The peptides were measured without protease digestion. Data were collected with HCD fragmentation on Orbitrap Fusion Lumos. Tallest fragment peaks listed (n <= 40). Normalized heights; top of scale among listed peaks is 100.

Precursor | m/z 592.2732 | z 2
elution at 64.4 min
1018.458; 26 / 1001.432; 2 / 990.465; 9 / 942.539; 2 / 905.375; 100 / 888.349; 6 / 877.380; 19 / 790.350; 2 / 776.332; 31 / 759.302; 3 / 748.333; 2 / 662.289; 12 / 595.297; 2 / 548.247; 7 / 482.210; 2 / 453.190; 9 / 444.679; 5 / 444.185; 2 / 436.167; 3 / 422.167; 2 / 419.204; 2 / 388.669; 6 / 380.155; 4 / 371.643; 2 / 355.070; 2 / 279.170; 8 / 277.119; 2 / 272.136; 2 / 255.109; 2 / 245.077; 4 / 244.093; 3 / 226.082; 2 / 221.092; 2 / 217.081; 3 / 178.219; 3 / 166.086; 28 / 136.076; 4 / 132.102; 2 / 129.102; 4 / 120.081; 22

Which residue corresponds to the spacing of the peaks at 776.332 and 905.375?
That is a gap of 129.043, so it matches glutamate (E) (residue mass 129.043).

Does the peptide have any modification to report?
No modification to report.

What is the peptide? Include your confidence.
{"DRFENNELF": "99%"}

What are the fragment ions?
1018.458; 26 b8 / 1001.432; 2 b8-NH3 / 990.465; 9 a8 / 942.539; 2 ? / 905.375; 100 b7 / 888.349; 6 b7-NH3 / 877.380; 19 a7 / 790.350; 2 ? / 776.332; 31 b6 / 759.302; 3 b6-NH3 / 748.333; 2 a6 / 662.289; 12 b5 / 595.297; 2 ? / 548.247; 7 b4 / 482.210; 2 ? / 453.190; 9 b7^2 / 444.679; 5 b7-NH3^2 / 444.185; 2 b7-H2O^2 / 436.167; 3 ? / 422.167; 2 ? / 419.204; 2 b3 / 388.669; 6 b6^2 / 380.155; 4 b6-NH3^2 / 371.643; 2 ? / 355.070; 2 ? / 279.170; 8 y2 / 277.119; 2 FE internal / 272.136; 2 b2 / 255.109; 2 b2-NH3 / 245.077; 4 ? / 244.093; 3 EN internal / 226.082; 2 EN-H2O internal / 221.092; 2 ? / 217.081; 3 ? / 178.219; 3 ? / 166.086; 28 y1 / 136.076; 4 ? / 132.102; 2 ? / 129.102; 4 ? / 120.081; 22 Imm-F

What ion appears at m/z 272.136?
The peak at m/z 272.136 is the ion b2, which here means the first 2 residues (DR), charge 1+.

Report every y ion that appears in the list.
y1 and y2.

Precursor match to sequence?
By calculation the m/z is 592.2726, which means an error of +1.1 ppm.

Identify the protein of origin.
Protein diaphanous homolog 1 (DIAPH1, O60610), residues 804 to 812.